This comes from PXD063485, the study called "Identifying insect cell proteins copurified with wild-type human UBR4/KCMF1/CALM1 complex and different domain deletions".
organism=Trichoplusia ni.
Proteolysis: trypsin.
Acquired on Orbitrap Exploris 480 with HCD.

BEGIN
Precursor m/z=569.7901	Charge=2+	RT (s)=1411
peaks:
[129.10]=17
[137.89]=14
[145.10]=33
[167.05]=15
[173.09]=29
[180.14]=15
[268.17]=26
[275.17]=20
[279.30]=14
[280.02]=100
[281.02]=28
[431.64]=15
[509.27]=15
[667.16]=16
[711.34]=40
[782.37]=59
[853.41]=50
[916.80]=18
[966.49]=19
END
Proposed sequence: ATIAASDAYQK
Confidence in the match: 0.99
Calculated mass: 1137.5666 Da
Precursor mass error: -0.8 ppm
Share of listed intensity explained: 57%
Bond coverage: 6 of 10
Protein match: Uncharacterized protein LOC113508980 isoform X1 (LOC113508980, A0A7E5X457)
Position in protein: 252-262
Protein's organism: Trichoplusia ni
Neutral mass: 1137.566 Da
Order not fixed by the main ion series: A1-T2, S6-D7, A8-Y9, Q10-K11
Assigned peaks: y2 (275.17) | y4 (509.27) | y6 (711.34) | y7 (782.37) | y8 (853.41) | y9 (966.49) | b2 (173.09) | y1-H2O (129.10) | b3-H2O (268.17) | a2 (145.10)